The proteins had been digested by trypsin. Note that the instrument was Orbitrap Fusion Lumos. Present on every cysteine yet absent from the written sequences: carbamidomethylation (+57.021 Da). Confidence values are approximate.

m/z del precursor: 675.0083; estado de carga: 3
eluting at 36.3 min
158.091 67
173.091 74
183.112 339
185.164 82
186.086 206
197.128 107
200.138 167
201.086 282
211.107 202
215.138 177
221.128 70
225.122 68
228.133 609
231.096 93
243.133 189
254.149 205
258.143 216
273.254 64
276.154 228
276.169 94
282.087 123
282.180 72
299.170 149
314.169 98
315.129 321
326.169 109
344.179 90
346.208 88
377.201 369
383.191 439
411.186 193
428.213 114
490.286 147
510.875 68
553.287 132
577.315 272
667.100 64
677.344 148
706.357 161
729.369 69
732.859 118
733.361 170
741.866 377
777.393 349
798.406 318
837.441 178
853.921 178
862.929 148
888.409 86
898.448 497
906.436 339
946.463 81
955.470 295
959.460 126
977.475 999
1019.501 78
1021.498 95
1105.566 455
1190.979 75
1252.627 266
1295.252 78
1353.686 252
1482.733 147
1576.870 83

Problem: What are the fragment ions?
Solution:
ion	m/z
y2	276.15
y3	377.20
y4	490.29
y5	577.32
y6	706.36
y7	777.39
y8	906.44
y9	977.48
y10	1105.57
y10 2+	553.29
y11	1252.63
y12	1353.69
y12 2+	677.34
y13	1482.73
y13 2+	741.87
y14 2+	798.41
y15 2+	862.93
y16 2+	898.45
y17 2+	955.47
b2	228.13
b3	299.17
b4	428.21
y2-H2O	258.14
y9-H2O	959.46
y13-H2O 2+	732.86
y15-H2O 2+	853.92
y17-H2O 2+	946.46
b2-NH3	211.11
b4-NH3	411.19
a2	200.14
NA-CO internal	158.09
AE-CO internal	173.09
NA internal	186.09
LT-H2O internal	197.13
AE internal	201.09
LT internal	215.14
EI-H2O internal	225.12
ET internal	231.10
EI internal	243.13
FK internal	276.17
AEI internal	314.17
NAE internal	315.13
IET-H2O internal	326.17
IET internal	344.18
y13-H2O 2+ isotope	733.36

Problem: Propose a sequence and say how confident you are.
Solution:
1. INAEIETFKAEAESLTEK (99%)

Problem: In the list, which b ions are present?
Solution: b2, b3 and b4.

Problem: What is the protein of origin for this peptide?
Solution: Histone H1 (Fjoh_4227, A5FC40), residues 8 to 25.

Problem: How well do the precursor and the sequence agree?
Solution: That is an error of -6.2 ppm, since the calculated m/z is 675.0125.

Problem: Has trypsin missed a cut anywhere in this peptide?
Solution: Yes: after K9 (1 in all).